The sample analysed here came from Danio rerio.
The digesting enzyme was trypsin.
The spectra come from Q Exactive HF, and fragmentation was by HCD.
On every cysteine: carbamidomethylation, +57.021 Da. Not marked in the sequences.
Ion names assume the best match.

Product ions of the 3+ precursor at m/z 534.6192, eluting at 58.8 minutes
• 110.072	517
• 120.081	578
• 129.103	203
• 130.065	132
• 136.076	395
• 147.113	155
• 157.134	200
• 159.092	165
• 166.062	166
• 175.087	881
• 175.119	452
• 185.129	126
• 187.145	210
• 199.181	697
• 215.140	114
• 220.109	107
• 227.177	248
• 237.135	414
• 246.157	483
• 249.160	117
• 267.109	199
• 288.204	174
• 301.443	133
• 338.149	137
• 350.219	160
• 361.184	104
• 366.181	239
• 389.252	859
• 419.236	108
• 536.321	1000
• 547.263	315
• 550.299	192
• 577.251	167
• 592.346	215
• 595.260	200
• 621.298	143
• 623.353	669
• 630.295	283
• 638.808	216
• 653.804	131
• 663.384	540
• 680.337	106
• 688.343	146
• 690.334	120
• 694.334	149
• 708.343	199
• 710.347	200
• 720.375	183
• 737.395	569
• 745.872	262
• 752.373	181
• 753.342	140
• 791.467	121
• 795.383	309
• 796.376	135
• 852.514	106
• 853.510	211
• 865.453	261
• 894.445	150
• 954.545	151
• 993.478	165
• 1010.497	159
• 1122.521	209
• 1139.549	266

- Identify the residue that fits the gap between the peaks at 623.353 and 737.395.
  They sit 114.042 apart, and that matches asparagine (N) (residue mass 114.043).

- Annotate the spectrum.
  175.12 [y1 +R], 288.20 [y2 +I], 389.25 [y3 +T], 536.32 [y4 +F], 623.35 [y5 +S], 737.40 [y6 +N], 1139.55 [y9 +EAW[Oxidation]], 638.81 [y10^2 +H], 688.34 [y11^2 +V], 227.18 [b2 +II], 592.35 [b5 +VHE], 663.38 [b6 +A], 865.45 [b7 +W[Oxidation]], 720.38 [y6-NH3], 993.48 [y8-NH3], 1122.52 [y9-NH3], 630.30 [y10-NH3^2], 199.18 [a2], 187.15 [internal TI-CO], 215.14 [internal TI], 237.14 [internal VH], 267.11 [internal HE], 338.15 [internal HEA], 350.22 [internal IVH], 110.07 [H immonium], 120.08 [F immonium], 159.09 [W immonium]

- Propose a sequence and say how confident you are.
  IIVHEAW[Oxidation]NSFTIR
How sure: fairly high

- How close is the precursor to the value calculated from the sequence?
  -0.3 ppm, based on a calculated m/z of 534.6193.

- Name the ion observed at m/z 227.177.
  That's b2 at m/z 227.177, in other words the first 2 residues (II), charge 1+.

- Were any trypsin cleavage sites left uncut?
  None present.